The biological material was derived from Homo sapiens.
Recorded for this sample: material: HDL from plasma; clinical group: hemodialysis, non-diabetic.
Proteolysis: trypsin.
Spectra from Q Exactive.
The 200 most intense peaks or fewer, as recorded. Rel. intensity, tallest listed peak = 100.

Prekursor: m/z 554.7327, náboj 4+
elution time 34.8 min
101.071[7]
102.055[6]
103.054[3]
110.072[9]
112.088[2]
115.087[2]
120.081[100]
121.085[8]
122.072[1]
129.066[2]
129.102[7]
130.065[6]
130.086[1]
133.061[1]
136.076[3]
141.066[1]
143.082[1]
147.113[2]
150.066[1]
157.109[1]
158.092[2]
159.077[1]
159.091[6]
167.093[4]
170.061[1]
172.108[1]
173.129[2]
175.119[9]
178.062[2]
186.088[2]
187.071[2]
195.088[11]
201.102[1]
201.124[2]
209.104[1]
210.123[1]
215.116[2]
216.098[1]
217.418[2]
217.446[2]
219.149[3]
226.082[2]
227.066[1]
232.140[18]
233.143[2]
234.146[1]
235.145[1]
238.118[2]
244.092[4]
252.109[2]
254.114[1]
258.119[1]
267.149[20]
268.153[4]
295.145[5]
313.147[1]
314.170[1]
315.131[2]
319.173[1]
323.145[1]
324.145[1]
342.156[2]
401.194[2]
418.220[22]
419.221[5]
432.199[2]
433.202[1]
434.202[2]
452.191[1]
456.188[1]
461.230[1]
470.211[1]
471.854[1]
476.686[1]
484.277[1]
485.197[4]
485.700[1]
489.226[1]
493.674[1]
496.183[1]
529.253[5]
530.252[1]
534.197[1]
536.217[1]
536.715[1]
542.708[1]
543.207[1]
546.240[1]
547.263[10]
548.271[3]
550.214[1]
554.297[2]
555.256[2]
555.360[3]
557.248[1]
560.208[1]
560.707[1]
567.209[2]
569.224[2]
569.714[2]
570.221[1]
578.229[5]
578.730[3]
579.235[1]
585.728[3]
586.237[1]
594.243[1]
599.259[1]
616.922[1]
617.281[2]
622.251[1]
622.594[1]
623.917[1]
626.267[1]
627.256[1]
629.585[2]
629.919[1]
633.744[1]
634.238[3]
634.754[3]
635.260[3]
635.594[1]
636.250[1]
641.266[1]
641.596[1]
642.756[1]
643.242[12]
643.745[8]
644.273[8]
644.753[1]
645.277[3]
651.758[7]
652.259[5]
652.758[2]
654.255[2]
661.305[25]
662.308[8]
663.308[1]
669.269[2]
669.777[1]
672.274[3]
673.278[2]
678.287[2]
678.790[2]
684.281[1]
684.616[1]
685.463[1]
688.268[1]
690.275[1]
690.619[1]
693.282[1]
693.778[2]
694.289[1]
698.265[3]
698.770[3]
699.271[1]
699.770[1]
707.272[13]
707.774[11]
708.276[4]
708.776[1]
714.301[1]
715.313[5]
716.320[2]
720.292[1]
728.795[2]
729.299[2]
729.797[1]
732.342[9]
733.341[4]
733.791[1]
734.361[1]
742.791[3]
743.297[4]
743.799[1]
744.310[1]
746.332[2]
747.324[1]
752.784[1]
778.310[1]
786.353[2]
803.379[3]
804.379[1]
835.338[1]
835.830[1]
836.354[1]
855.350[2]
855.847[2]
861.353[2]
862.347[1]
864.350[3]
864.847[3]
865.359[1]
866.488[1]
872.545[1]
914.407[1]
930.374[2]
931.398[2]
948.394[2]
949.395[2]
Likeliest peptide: FFGHGAEDSLADQAANEWGR and a calcium ion in place of two protons (+37.947 Da), position not fixed by the fragments [very likely, 90%]
Protein's organism: Homo sapiens
Fragment ions:
101.071 imm(Q)
102.055 imm(E)
110.072 imm(H)
112.088 imm(R-NH3)
115.087 int. AA-CO
120.081 imm(F)
121.085 imm(F) isotope
129.066 int. GA
143.082 int. AA
157.109 y1-H2O
158.092 y1-NH3
159.091 imm(W)
167.093 int. GH-CO
173.129 int. SL-CO
175.119 y1
186.088 int. AN
195.088 int. GH
201.102 y3-NH3²⁺
201.124 int. SL
215.116 y2-NH3
216.098 int. NE-CO
226.082 int. NE-H2O
232.140 y2
233.143 y2 isotope
244.092 int. NE
252.109 int. GHG
267.149 a2
268.153 a2 isotope
295.145 b2
315.131 int. ANE
323.145 int. GHGA
342.156 int. FGH
401.194 y3-NH3
418.220 y3
419.221 y3 isotope
461.230 a4
489.226 b4
529.253 y4-H2O
530.252 y4-H2O isotope
534.197 y9-NH3²⁺
542.708 y9²⁺
543.207 y9²⁺ isotope
547.263 y4
548.271 y4 isotope
569.224 y10-H2O²⁺
569.714 y10-NH3²⁺
570.221 y10-NH3²⁺ isotope
578.229 y10²⁺
578.730 y10²⁺ isotope
579.235 y10²⁺ 2nd isotope
617.281 b6
622.251 y17³⁺
634.238 b12-H2O²⁺
641.266 y18³⁺
641.596 y18³⁺ isotope
643.242 b12²⁺
643.745 b12²⁺ isotope
644.273 y5-NH3
645.277 y5-NH3 isotope
661.305 y5
662.308 y5 isotope
663.308 y5 2nd isotope
678.287 y12²⁺
678.790 y12²⁺ isotope
698.265 b13-H2O²⁺
698.770 b13-H2O²⁺ isotope
699.271 b13-H2O²⁺ 2nd isotope
699.770 b13-H2O²⁺ 3rd isotope
707.272 b13²⁺
707.774 b13²⁺ isotope
708.276 b13²⁺ 2nd isotope
708.776 b13²⁺ 3rd isotope
715.313 y6-NH3
716.320 y6-NH3 isotope
732.342 y6
733.341 y6 isotope
733.791 b14-H2O²⁺
742.791 b14²⁺
743.297 b14²⁺ isotope
743.799 b14²⁺ 2nd isotope
746.332 b7
778.310 b15²⁺
786.353 y7-NH3
803.379 y7
804.379 y7 isotope
835.338 b16²⁺
855.350 y16-H2O²⁺
855.847 y16-H2O²⁺ isotope
861.353 b8
864.350 y16²⁺
864.847 y16²⁺ isotope
914.407 y8-NH3
930.374 b9-H2O
948.394 b9
949.395 b9 isotope